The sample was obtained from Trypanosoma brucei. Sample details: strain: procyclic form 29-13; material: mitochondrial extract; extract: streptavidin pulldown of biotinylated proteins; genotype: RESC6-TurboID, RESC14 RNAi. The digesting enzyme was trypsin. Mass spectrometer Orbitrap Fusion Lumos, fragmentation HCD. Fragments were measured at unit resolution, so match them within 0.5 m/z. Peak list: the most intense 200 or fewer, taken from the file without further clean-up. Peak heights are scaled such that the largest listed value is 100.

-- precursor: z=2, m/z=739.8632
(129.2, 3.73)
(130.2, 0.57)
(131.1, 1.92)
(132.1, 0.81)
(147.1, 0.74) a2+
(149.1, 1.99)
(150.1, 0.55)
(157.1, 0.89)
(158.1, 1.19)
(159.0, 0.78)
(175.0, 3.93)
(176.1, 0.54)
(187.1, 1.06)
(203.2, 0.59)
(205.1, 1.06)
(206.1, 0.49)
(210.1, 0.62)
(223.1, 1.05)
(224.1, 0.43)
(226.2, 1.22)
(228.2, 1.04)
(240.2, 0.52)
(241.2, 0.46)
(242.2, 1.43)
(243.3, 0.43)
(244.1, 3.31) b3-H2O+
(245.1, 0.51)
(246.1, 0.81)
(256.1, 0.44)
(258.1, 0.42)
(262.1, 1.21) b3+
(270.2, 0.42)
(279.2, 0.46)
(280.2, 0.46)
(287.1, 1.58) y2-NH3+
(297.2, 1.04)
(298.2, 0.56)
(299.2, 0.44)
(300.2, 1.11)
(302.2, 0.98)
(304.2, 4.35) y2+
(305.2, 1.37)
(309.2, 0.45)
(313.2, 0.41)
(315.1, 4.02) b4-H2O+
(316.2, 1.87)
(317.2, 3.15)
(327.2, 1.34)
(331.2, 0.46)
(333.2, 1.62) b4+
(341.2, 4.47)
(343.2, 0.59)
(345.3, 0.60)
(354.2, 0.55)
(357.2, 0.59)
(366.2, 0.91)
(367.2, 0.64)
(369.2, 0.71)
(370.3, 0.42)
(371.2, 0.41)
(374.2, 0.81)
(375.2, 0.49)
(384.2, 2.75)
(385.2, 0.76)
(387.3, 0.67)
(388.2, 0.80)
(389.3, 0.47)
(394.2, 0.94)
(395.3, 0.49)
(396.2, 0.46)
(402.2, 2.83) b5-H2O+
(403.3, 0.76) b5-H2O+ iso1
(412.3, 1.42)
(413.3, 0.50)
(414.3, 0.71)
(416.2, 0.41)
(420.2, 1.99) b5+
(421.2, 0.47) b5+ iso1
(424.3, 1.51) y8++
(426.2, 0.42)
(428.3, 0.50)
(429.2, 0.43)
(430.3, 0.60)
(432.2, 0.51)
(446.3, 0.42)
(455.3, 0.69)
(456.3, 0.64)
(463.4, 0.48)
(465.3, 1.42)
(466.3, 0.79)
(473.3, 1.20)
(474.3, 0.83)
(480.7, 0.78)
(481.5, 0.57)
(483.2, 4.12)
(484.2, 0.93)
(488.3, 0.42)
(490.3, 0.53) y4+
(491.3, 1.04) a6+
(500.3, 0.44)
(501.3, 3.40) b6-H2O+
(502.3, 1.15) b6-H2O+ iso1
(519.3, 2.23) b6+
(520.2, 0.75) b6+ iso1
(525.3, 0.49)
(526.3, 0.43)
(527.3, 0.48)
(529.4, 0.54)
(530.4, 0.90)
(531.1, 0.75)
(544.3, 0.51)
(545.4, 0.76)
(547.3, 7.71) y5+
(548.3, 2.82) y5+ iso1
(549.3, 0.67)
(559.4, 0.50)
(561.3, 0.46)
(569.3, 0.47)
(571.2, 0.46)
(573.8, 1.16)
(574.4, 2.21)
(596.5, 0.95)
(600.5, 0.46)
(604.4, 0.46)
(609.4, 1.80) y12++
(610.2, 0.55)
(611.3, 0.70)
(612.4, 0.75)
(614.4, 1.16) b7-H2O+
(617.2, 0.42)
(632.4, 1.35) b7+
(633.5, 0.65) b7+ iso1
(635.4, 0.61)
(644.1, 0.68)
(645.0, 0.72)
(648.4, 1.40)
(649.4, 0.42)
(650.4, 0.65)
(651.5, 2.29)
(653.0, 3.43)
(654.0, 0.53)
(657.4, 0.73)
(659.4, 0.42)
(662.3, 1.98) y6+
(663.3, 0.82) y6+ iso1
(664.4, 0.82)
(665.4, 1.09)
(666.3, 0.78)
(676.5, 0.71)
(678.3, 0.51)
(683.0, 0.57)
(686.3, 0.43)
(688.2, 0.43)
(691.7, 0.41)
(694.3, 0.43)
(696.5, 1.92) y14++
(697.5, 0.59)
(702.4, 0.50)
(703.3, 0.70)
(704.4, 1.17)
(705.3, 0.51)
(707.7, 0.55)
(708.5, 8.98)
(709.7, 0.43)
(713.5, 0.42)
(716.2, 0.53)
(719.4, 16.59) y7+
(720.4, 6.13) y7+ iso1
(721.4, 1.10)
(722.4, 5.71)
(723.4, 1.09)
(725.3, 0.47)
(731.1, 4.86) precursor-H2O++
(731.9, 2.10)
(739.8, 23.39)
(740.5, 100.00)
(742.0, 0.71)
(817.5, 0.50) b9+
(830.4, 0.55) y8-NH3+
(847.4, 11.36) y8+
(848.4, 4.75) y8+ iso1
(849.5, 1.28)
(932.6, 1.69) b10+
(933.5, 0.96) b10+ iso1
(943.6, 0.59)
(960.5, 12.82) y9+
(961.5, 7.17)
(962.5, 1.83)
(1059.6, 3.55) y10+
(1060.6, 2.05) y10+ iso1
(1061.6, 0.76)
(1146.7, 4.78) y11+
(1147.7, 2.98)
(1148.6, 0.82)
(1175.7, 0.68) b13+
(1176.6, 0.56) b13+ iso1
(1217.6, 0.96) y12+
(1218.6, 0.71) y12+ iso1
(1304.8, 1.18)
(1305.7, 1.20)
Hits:
1) SSSASVLKGDGGEER - near certain, 99%
Modified residues: none
Formula: C58H99N19O26
Calculated mass: 1477.7009 Da
Precursor error: +7.4 ppm
Bonds covered: 11 of 14
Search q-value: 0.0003
Protein match: Uncharacterized protein (Tb08.5H5.720, Q57UI2)
Residues: 2683-2697